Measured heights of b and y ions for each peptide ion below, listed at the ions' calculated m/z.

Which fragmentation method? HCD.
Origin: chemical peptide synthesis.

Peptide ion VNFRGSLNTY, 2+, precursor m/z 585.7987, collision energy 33
182.081 460 y1
214.119 120 b2
283.129 390 y2
387.716 20 b7 2+
444.738 50 b8 2+
495.262 60 b9 2+
517.288 110 b4
661.342 180 b6
774.426 549 b7
810.410 40 y7
888.469 999 b8
957.479 130 y8
989.516 170 b9
1071.522 100 y9

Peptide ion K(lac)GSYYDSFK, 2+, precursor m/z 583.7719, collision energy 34
147.113 287 y1
258.145 14 b2
294.181 460 y2
345.177 97 b3
381.213 17 y3
437.185 50 b7 2+
510.719 7 b8 2+
659.304 26 y5
786.330 33 b6
822.367 55 y6
873.362 999 b7
1020.431 69 b8

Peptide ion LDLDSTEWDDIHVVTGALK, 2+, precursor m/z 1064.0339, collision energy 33
147.113 327 y1
229.118 999 b2
260.197 245 y2
331.234 101 y3
342.202 140 b3
388.255 253 y4
457.229 327 b4
489.303 553 y5
526.809 74 y10 2+
544.261 82 b5
588.372 791 y6
677.362 117 y12 2+
687.440 500 y7
741.883 45 y13 2+
774.352 88 b7
824.499 817 y8
835.923 126 y15 2+
937.583 327 y9
949.978 110 y17 2+
960.431 83 b8
1052.610 281 y10
1167.637 513 y11
1190.485 89 b10
1353.716 687 y12
1440.628 170 b12
1482.759 320 y13
1539.696 110 b13
1583.806 124 y14
1670.838 148 y15
1785.865 94 y16

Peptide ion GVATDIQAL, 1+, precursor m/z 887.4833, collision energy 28
132.102 170 y1
157.097 120 b2
228.134 310 b3
329.182 270 b4
331.198 490 y3
444.209 829 b5
444.282 160 y4
557.293 999 b6
660.356 80 y6
685.352 460 b7
731.393 50 y7
756.389 669 b8